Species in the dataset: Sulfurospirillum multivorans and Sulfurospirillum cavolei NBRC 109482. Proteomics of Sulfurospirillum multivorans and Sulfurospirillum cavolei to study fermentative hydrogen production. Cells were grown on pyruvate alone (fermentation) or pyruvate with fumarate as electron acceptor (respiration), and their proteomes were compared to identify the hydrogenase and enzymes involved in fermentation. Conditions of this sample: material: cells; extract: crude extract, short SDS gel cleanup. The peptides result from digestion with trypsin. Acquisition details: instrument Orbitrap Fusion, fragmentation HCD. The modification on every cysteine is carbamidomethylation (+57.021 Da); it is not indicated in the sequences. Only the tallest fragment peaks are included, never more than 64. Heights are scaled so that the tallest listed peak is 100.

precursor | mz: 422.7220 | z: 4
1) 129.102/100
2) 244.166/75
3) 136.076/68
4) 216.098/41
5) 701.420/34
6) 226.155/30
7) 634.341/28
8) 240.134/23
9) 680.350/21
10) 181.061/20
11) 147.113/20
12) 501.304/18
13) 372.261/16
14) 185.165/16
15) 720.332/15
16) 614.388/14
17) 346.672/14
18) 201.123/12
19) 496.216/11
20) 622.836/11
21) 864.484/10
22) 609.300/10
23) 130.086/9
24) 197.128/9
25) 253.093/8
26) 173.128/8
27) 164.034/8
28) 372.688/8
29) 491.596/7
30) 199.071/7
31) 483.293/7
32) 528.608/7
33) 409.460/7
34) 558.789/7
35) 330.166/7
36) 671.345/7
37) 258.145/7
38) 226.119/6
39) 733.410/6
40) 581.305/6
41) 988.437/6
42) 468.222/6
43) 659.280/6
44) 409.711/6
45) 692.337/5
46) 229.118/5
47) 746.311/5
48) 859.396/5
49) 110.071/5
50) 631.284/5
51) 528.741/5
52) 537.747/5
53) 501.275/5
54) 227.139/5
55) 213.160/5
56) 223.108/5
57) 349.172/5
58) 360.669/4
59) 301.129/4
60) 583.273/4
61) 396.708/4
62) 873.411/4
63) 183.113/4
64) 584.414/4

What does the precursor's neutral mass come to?
The calculation (m/z − 1.00728) × 4 returns 1686.859 Da.

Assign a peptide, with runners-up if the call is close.
1. SQLDKDHYSLEKPK | confident

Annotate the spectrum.
| m/z | ion |
|---|---|
| 110.071 | imm(H) |
| 129.102 | y1-H2O |
| 130.086 | y1-NH3 |
| 136.076 | imm(Y) |
| 147.113 | y1 |
| 173.128 | SL-CO internal |
| 183.113 | SL-H2O internal |
| 199.071 | b2-NH3 |
| 201.123 | SL internal |
| 216.098 | b2 |
| 226.155 | y2-H2O |
| 227.139 | y2-NH3 |
| 229.118 | LD internal |
| 240.134 | EK-H2O internal |
| 244.166 | y2 |
| 253.093 | DH internal |
| 258.145 | EK internal |
| 301.129 | HY internal |
| 330.166 | SLE internal |
| 372.261 | y3 |
| 483.293 | y4-H2O |
| 491.596 | y12+++ |
| 496.216 | DKDH internal |
| 501.275 | y8++ |
| 501.304 | y4 |
| 528.741 | b9-H2O++ |
| 537.747 | b9++ |
| 558.789 | y9++ |
| 614.388 | y5 |
| 622.836 | y10++ |
| 671.345 | y11-H2O++ |
| 680.350 | y11++ |
| 701.420 | y6 |
| 864.484 | y7 |